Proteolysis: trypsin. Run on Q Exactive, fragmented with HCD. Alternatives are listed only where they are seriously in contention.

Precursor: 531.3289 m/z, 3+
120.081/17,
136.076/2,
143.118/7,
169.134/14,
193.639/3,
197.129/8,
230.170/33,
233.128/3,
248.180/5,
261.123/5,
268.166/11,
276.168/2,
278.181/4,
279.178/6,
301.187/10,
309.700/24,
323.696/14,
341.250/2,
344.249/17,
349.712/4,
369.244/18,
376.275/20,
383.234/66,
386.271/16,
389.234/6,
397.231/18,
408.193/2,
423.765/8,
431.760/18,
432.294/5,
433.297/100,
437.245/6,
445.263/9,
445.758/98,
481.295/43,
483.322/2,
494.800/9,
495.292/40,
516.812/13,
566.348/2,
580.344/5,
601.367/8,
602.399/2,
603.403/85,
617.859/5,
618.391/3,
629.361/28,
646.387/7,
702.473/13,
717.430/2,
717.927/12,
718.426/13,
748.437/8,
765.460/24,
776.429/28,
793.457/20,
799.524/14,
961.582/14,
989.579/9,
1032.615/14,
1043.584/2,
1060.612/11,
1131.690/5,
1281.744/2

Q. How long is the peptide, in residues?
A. 10 residues.

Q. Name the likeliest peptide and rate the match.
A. [TMT6plex]-RPYFPVAVGK[TMT6plex]
How sure: secure
Also possible: none found

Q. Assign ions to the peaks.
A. 376.275 is y1 | 433.297 is y2 | 603.403 is y4 | 702.473 is y5 | 799.524 is y6 | 386.271 is b1 | 193.639 is b1^2 | 483.322 is b2 | 646.387 is b3 | 323.696 is b3^2 | 793.457 is b4 | 397.231 is b4^2 | 445.758 is b5^2 | 989.579 is b6 | 495.292 is b6^2 | 1060.612 is b7 | 580.344 is b8^2 | 629.361 is b3-17 | 776.429 is b4-17 | 437.245 is b5-17^2 | 1043.584 is b7-17 | 618.391 is a3 | 765.460 is a4 | 961.582 is a6 | 1032.615 is a7 | 169.134 is internal PV-28 | 197.129 is internal PV | 233.128 is internal PY-28 | 261.123 is internal PY | 268.166 is internal PVA | 408.193 is internal PYF | 120.081 is imm(F) | 136.076 is imm(Y) | 230.170 is cleaved tag

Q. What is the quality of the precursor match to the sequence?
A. Theoretical m/z = 531.3290, thus error = -0.2 ppm.

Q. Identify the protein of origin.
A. Complement factor H-related protein 3 (CFHR3, Q02985), residues 40 to 49 (shared; other genes: 1).